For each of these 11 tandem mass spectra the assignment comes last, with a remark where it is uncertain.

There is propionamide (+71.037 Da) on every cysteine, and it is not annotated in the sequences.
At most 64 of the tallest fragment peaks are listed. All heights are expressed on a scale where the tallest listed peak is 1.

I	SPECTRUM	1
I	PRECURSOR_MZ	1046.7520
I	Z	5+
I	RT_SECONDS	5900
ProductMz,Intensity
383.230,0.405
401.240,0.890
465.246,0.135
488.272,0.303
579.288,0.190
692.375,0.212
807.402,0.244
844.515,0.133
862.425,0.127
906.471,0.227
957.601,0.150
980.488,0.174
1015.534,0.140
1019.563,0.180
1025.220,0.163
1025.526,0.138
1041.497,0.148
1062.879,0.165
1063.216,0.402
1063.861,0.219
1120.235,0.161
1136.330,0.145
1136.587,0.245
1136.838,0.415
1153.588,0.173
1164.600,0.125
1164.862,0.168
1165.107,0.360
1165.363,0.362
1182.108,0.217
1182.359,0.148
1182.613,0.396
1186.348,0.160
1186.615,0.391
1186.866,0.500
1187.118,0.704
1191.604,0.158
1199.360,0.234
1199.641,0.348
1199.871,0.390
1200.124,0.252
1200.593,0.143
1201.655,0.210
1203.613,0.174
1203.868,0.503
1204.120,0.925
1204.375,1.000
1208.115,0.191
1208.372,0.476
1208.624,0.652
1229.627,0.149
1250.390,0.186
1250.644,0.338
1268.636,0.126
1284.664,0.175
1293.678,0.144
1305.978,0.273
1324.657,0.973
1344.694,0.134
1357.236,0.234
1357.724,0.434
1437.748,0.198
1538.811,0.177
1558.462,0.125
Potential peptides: unidentified

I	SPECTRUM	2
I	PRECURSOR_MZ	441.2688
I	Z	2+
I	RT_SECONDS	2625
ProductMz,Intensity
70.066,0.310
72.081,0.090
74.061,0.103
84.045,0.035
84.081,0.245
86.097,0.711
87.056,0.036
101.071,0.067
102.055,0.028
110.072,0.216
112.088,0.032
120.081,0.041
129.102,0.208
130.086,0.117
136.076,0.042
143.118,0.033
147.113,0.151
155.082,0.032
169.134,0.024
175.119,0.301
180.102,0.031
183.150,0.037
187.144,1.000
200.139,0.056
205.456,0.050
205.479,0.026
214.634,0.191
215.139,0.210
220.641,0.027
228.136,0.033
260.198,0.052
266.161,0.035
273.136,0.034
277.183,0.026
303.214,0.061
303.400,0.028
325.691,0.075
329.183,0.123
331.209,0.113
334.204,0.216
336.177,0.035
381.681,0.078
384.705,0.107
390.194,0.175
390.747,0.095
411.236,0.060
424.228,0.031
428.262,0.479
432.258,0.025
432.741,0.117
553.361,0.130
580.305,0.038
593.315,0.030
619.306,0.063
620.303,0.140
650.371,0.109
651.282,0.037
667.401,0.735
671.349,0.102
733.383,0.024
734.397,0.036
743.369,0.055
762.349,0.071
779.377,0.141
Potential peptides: no reliable match

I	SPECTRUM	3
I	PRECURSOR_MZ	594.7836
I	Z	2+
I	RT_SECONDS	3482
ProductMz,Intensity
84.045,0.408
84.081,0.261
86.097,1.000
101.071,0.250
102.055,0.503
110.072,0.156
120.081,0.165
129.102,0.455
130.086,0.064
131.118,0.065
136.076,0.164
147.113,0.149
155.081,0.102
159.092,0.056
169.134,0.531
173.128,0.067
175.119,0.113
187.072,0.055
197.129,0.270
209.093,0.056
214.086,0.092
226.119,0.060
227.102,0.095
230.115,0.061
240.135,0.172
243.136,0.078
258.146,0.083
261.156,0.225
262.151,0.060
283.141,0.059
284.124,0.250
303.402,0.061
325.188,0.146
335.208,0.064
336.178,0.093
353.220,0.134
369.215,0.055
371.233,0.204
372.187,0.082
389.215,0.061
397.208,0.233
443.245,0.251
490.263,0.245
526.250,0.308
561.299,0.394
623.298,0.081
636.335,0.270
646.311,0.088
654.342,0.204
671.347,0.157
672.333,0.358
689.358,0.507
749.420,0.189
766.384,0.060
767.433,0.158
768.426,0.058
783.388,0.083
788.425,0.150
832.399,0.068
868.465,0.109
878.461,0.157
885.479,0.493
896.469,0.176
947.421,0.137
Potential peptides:
#1 LQDWEDQVR	50%
#2 KEMHCGVASR	5%
Identified fragments (best match):
* 84.045 = immonium E-18
* 86.097 = immonium L/I
* 101.071 = immonium Q
* 102.055 = immonium E
* 159.092 = immonium W
* 175.119 = y(1)
* 646.311 = y(5)
* 832.399 = y(6)
* 947.421 = y(7)

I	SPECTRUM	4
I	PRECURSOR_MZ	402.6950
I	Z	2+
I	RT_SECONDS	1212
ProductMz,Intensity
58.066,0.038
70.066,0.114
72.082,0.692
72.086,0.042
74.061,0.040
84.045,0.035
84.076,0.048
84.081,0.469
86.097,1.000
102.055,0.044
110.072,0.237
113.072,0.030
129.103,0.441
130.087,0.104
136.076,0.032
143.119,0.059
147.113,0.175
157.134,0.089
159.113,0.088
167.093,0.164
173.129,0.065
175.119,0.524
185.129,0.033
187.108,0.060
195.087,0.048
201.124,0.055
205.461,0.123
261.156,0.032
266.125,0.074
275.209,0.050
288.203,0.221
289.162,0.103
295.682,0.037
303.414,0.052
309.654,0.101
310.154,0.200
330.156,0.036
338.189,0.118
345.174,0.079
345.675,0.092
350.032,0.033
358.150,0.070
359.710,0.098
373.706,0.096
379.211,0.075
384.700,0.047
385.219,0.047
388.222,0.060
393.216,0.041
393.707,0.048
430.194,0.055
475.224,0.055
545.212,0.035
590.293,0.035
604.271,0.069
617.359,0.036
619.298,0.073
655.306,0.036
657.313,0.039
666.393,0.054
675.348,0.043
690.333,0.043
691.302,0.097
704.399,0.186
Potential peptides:
#1 LSEADNR	70%
Identified fragments:
* 84.045 = immonium E-18
* 86.097 = immonium L/I
* 102.055 = immonium E
* 173.129 = a(2)
* 175.119 = y(1)
* 201.124 = b(2)
* 289.162 = y(2)
* 475.224 = y(4)
* 604.271 = y(5)
* 691.302 = y(6)

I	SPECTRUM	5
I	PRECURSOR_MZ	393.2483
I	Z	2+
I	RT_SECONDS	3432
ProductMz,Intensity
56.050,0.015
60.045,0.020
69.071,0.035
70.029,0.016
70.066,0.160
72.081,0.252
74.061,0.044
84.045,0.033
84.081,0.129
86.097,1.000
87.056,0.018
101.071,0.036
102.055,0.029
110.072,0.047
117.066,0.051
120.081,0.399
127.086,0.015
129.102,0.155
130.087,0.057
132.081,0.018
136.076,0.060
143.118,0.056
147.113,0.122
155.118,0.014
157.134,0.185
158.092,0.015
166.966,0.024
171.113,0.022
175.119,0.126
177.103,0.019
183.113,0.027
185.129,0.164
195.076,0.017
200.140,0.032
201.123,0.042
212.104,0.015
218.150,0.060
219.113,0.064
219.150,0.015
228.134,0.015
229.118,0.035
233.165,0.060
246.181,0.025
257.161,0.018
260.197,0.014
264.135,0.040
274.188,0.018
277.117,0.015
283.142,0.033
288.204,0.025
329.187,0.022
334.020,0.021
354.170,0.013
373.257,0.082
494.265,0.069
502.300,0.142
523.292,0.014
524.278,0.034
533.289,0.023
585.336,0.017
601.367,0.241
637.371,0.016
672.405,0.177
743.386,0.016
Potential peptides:
#1 IAVEVVR	95%
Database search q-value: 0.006
Taxon: Homo sapiens
Identified fragments:
* 72.081 = immonium V
* 84.045 = immonium E-18
* 86.097 = immonium L/I
* 102.055 = immonium E
* 143.118 = int(AV-28)
* 157.134 = a(2)
* 158.092 = y(1)-17
* 171.113 = int(AV)
* 175.119 = y(1)
* 185.129 = b(2)
* 201.123 = int(VE-28)
* 229.118 = int(VE)
* 257.161 = y(2)-17
* 274.188 = y(2)
* 373.257 = y(3)
* 502.300 = y(4)
* 601.367 = y(5)
* 672.405 = y(6)

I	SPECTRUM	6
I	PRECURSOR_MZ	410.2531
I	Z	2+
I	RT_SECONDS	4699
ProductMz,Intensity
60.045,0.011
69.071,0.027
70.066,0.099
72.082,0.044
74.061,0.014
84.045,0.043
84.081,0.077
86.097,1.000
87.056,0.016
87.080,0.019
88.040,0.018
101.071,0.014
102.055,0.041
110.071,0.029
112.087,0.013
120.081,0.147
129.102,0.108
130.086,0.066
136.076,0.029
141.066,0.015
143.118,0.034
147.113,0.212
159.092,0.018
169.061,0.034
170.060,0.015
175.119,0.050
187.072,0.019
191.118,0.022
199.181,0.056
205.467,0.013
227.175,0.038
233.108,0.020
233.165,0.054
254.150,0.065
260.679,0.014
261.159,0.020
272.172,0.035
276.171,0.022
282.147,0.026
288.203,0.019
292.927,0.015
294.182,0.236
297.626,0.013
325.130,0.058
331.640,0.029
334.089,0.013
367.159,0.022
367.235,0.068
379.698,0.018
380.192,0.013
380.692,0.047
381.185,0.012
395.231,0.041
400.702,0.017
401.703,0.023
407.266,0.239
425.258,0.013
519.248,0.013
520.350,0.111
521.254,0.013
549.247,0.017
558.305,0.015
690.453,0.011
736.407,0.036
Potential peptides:
#1 EGIILFK	90%
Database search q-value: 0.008
Taxon: Homo sapiens
Identified fragments:
* 84.045 = immonium E-18
* 84.081 = immonium K-17
* 86.097 = immonium L/I
* 102.055 = a(1)
* 120.081 = immonium F
* 129.102 = y(1)-18
* 130.086 = y(1)-17
* 147.113 = y(1)
* 169.061 = b(2)-18
* 187.072 = b(2)
* 199.181 = int(II-28)
* 227.175 = int(II)
* 233.165 = int(LF-28)
* 260.679 = y(4)^2
* 261.159 = int(LF)
* 276.171 = y(2)-18
* 282.147 = b(3)-18
* 294.182 = y(2)
* 395.231 = b(4)-18
* 407.266 = y(3)
* 520.350 = y(4)
* 690.453 = y(6)

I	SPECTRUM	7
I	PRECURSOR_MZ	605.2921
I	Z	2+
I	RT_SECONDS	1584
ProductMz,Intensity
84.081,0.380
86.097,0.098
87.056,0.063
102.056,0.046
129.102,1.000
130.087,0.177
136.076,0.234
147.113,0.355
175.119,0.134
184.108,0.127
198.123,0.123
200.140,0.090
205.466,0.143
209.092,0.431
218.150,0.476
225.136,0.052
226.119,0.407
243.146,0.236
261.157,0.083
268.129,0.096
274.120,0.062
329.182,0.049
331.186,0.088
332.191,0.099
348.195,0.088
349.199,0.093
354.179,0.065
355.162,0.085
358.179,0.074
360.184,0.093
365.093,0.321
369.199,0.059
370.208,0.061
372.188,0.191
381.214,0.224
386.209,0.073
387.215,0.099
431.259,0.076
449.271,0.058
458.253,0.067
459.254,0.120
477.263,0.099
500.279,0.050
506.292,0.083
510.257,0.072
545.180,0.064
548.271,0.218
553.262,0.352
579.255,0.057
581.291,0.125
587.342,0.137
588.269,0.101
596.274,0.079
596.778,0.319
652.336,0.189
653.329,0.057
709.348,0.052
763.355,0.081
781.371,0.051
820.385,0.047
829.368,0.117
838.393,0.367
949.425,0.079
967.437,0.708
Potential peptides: no reliable match

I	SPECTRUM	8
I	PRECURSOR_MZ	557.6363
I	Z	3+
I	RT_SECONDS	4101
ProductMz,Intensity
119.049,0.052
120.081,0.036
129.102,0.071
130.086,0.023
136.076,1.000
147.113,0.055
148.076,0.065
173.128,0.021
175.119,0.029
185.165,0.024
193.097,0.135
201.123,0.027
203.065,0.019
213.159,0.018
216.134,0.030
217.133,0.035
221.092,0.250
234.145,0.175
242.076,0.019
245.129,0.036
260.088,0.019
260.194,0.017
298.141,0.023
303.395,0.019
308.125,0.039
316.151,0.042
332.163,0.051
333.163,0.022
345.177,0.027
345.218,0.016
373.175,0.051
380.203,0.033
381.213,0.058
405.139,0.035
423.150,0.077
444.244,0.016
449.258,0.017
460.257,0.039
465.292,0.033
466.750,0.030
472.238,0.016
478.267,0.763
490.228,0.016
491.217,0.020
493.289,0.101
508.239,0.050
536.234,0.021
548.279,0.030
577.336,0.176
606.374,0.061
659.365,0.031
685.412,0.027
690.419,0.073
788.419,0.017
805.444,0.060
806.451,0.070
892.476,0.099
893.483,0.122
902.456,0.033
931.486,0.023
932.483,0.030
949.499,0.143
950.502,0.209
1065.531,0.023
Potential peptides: unknown

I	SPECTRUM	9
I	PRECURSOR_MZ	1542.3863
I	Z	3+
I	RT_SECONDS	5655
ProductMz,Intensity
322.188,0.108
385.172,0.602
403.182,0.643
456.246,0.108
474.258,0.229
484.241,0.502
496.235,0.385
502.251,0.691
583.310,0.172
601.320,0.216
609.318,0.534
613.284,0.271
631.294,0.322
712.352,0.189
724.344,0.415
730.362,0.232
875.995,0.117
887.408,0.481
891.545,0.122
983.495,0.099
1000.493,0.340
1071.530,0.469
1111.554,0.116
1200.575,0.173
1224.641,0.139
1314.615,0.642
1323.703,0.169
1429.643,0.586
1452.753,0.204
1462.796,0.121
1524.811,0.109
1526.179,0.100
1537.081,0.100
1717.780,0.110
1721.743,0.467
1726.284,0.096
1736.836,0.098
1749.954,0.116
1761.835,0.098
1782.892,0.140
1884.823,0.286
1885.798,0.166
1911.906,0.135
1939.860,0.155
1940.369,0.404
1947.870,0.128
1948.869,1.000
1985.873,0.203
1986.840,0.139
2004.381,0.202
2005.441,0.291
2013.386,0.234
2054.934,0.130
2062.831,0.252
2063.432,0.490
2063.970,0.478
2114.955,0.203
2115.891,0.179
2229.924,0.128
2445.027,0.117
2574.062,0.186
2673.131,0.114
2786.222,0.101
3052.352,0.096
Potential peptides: no reliable match

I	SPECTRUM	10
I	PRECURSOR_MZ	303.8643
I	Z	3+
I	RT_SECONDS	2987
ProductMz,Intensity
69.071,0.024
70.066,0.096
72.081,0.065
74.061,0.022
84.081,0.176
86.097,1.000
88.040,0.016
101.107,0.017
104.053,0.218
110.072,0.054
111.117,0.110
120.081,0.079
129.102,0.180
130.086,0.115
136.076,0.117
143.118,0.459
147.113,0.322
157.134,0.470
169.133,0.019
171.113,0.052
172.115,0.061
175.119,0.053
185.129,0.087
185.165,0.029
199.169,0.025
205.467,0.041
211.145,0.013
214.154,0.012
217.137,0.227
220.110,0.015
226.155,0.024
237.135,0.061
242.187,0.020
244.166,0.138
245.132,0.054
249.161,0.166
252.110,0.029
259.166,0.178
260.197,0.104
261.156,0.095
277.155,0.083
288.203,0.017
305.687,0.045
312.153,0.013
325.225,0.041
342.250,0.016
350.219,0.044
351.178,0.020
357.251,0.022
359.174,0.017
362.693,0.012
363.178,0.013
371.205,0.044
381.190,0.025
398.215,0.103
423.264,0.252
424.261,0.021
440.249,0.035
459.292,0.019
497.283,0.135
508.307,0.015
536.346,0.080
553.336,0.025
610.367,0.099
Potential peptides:
#1 IFIIYLK	80%
Identified fragments:
* 74.061 = y(1)^2
* 84.081 = immonium K-17
* 86.097 = immonium L/I
* 101.107 = immonium K
* 120.081 = immonium F
* 129.102 = y(1)-18
* 130.086 = y(1)-17
* 136.076 = immonium Y
* 147.113 = y(1)
* 242.187 = y(2)-18
* 260.197 = y(2)
* 261.156 = b(2)
* 423.264 = y(3)
* 536.346 = y(4)

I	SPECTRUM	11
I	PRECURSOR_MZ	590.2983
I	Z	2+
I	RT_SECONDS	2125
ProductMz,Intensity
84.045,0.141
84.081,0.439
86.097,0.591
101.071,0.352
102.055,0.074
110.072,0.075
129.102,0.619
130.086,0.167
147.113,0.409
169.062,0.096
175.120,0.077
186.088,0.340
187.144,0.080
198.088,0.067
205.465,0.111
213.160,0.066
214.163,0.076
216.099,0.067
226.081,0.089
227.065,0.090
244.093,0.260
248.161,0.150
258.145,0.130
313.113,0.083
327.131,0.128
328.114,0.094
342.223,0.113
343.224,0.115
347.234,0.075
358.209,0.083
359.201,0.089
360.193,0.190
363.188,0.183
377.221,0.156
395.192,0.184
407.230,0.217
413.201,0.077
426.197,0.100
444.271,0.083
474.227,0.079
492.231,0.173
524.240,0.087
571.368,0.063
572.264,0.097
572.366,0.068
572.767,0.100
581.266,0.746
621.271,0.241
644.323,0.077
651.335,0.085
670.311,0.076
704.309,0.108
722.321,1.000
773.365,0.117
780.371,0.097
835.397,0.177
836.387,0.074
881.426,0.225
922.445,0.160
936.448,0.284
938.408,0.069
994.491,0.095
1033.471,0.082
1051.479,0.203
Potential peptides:
#1 KEGETVEPYK	70%
Identified fragments:
* 84.045 = immonium E-18
* 84.081 = immonium K-17
* 102.055 = immonium E
* 129.102 = y(1)-18
* 130.086 = y(1)-17
* 147.113 = y(1)
* 258.145 = b(2)
* 407.230 = y(3)
* 426.197 = b(4)-18
* 644.323 = b(6)
* 773.365 = b(7)
* 922.445 = y(8)
* 1033.471 = b(9)
* 1051.479 = y(9)

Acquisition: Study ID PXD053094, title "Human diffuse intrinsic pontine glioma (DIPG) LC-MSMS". Organism(s): Homo sapiens. The study examines how H3.3K27M oncohistones drive CREB5/ID1 expression to sustain stem-like states in diffuse intrinsic pontine glioma cells, and how CREB5 cooperates with BRG1. Flag-tag immunoprecipitation coupled with mass spectrometry was used to identify interaction partners of a Flag-tagged bait, compared with an empty-vector control. Conditions of this sample: material: anti-Flag immunoprecipitate from whole-cell lysate; extract: Flag affinity pull-down, SDS-PAGE gel bands. Cleavage enzyme: trypsin. How were the spectra acquired? On Q Exactive HF, using HCD.